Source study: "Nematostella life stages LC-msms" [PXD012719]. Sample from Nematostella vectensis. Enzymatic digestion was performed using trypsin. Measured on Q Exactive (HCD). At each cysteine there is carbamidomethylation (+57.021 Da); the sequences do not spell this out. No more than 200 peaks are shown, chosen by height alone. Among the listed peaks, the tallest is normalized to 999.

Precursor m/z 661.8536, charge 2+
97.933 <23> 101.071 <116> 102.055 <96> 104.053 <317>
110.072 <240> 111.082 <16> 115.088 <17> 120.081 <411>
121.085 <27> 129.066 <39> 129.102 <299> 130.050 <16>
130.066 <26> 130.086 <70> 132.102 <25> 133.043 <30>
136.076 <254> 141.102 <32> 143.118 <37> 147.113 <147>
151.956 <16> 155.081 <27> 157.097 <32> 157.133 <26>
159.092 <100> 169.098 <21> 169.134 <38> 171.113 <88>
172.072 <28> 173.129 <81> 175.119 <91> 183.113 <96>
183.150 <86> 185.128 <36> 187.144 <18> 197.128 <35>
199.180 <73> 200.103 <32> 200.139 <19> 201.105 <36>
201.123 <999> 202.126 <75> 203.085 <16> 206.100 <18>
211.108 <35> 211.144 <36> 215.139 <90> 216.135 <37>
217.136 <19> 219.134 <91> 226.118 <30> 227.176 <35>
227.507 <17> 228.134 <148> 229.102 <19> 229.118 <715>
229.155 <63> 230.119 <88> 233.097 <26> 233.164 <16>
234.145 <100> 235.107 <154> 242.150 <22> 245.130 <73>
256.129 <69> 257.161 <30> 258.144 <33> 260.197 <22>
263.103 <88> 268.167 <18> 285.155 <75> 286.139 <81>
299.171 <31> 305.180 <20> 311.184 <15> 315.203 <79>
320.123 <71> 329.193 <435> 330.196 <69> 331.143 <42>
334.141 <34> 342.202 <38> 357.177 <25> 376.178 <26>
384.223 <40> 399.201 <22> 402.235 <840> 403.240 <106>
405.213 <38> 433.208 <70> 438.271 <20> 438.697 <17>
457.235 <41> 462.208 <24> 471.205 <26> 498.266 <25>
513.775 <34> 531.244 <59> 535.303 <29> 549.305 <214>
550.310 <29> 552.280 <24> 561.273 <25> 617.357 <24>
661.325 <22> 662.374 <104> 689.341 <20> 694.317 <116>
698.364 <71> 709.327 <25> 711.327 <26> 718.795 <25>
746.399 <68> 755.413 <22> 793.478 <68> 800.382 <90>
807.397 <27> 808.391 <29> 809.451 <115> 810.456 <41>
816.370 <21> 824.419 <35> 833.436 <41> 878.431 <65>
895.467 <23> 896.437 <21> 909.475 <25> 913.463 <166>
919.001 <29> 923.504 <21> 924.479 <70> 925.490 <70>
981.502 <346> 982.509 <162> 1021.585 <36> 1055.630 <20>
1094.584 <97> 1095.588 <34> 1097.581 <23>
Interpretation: DLLGDFLFPASK
Reliability: very strong
Other possibilities: none close
Modified residues: none; Molecular formula: C63H95N13O18; Monoisotopic mass: 1321.6918 Da; Mass error: +0.6 ppm; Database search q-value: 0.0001; Protein: Ubiquitinyl hydrolase 1 (NEMVEDRAFT_v1g163339, A7RVY4); Location: 1463-1474; Taxon: Nematostella vectensis; Order not fixed by the main ion series: D1-L2, F6-L7
Matched peaks: 147.113 = y1+, 234.145 = y2+, 305.180 = y3+, 402.235 = y4+, 549.305 = y5+, 809.451 = y7+, 924.479 = y8+, 981.502 = y9+, 1094.584 = y10+, 229.118 = b2+, 342.202 = b3+, 129.102 = y1-H2O+, 130.086 = y1-NH3+, 216.135 = y2-H2O+, 384.223 = y4-H2O+, 211.108 = b2-H2O+, 201.123 = a2+, 141.102 = PA-CO internal, 143.118 = LG-CO internal, 169.098 = PA internal, 171.113 = LG internal, 199.180 = LL-CO internal, 217.136 = FP-CO internal, 227.176 = LL internal, 235.107 = DF-CO internal, 245.130 = FP internal, 256.129 = PAS internal, 263.103 = DF internal, 286.139 = LGD internal, 320.123 = GDF internal, 433.208 = LGDF internal, 120.081 = F immonium, 121.085 = F immonium M+1, 202.126 = a2+ M+1, 230.119 = b2+ M+1, 403.240 = y4+ M+1, 550.310 = y5+ M+1, 810.456 = y7+ M+1, 925.490 = y8+ M+1, 982.509 = y9+ M+1, 1095.588 = y10+ M+1